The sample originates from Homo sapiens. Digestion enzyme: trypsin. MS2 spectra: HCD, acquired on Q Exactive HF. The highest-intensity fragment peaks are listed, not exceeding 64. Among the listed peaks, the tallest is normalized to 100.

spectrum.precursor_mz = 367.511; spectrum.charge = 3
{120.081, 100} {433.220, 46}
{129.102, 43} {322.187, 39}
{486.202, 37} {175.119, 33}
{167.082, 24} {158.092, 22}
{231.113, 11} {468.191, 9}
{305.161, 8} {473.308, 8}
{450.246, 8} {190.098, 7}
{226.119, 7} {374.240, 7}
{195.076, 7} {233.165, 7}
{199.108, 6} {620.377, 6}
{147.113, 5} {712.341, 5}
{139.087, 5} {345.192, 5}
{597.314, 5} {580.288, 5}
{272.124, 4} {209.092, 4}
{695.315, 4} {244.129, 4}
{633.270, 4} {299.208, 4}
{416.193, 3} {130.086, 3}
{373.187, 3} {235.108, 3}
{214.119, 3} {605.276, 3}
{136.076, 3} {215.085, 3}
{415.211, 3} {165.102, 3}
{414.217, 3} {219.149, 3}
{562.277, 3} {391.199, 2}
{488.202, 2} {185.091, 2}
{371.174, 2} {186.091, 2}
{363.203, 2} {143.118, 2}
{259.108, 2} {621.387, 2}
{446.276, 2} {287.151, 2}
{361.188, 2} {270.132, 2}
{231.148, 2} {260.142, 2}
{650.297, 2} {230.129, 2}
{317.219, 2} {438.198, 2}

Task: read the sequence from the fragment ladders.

Precursor: m/z 367.511; charge: 3+; neutral mass: 1099.511 Da.

y series, C-terminal end first, starting from the mass of water plus a proton (19.018):
y1 175.119: +156.101 = R
y2 322.187: +147.068 = F
y3 450.246: +128.059 = Q
y4 597.314: +147.068 = F
y5 712.341: +115.027 = D
Final y -> MH+: 388.18 = an unread stretch

So far the sequence reads <gap 388.18>DFQFR, with masses in place of the unread parts.

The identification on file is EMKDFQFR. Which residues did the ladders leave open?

- EMK: calculated 388.178, observed 388.18
Its calculated mass is 1099.512 Da, and the precursor gives 1099.511.

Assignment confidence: firm
Peak labels: imm(F) 120.081; y1-NH3 158.092; y1 175.119; b3-H2O²⁺ 186.091; KD internal 244.129; MK internal 260.142; y2-NH3 305.161; y2 322.187; a3 361.188; b3-H2O 371.174; KDF internal 391.199; y3-NH3 433.220; y3 450.246; b4-H2O 486.202; y4-NH3 580.288; y4 597.314; b5-H2O 633.270; y5-NH3 695.315; y5 712.341